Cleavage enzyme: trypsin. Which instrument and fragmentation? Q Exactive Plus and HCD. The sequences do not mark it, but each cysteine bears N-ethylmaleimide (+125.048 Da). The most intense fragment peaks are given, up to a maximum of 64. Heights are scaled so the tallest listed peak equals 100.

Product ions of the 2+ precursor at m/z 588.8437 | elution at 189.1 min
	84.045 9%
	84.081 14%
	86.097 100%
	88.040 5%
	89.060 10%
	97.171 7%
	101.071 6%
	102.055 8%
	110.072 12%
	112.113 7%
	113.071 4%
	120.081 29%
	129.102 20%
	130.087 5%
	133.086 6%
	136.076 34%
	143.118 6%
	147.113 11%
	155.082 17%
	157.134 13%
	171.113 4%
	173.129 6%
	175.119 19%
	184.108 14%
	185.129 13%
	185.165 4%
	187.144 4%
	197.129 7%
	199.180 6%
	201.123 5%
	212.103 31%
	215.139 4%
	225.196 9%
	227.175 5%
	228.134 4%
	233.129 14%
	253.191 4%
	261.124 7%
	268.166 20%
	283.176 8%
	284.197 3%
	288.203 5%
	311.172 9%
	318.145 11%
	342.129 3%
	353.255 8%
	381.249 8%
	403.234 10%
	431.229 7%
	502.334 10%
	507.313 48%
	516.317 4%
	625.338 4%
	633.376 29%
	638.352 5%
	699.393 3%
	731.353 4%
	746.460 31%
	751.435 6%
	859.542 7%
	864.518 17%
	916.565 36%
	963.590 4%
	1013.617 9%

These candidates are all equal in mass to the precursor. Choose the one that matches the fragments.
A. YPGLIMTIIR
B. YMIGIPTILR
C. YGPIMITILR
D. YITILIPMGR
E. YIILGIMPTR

A. Counting the matched b and y ions gives 12 for A, 5 for B, 9 for C, 3 for D and 3 for E.

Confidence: 0.99
Marked peaks: 86.097 [imm. L/I], 136.076 [imm. Y], 143.118 [internal GL-CO], 155.082 [internal PG], 171.113 [internal GL], 175.119 [y1], 187.144 [internal TI-CO], 197.129 [internal TI-H2O], 199.180 [internal LI-CO], 215.139 [internal TI], 227.175 [internal LI], 233.129 [a2], 261.124 [b2], 268.166 [internal PGL], 284.197 [internal GLI], 288.203 [y2], 318.145 [b3], 381.249 [internal PGLI], 403.234 [a4], 431.229 [b4], 502.334 [y4], 507.313 [y9^2], 633.376 [y5], 746.460 [y6], 859.542 [y7], 916.565 [y8], 1013.617 [y9]